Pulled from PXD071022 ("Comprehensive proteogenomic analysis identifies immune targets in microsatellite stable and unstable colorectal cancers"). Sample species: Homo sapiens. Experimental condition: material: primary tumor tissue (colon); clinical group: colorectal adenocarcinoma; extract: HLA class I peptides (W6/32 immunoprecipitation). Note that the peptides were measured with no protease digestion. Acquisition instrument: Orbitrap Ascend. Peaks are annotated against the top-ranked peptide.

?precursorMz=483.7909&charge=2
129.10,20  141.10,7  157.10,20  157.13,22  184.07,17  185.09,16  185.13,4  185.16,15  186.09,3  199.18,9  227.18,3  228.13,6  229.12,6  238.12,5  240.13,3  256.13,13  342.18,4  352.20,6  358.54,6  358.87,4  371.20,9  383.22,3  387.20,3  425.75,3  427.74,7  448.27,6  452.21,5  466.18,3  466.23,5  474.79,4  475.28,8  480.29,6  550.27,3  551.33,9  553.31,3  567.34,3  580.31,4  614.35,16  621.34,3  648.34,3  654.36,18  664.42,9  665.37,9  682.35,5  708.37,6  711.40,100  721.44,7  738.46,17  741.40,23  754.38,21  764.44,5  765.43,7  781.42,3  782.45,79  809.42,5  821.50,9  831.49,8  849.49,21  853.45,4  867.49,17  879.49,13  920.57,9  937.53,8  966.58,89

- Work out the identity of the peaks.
  966.58 parent, 782.45 y7, 157.13 a2, 849.49 b8, 654.36 y6, 821.50 a8, 664.42 b6, 551.33 b5, 831.49 b8-H2O, 475.28 parent-NH3++, 765.43 y7-NH3, 721.44 b7, 229.12 y2-NH3, 448.27 y8++, 480.29 int. LKTH, 228.13 y2-H2O, 352.20 int. THL, 764.44 y7-H2O, 474.79 parent-H2O++, 185.13 b2, 553.31 y5, 383.22 y7-NH3++

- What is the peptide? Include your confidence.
  ALKTHLGQV (0.99)

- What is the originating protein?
  Serine dehydratase-like (SDSL, Q96GA7), residues 321 to 329.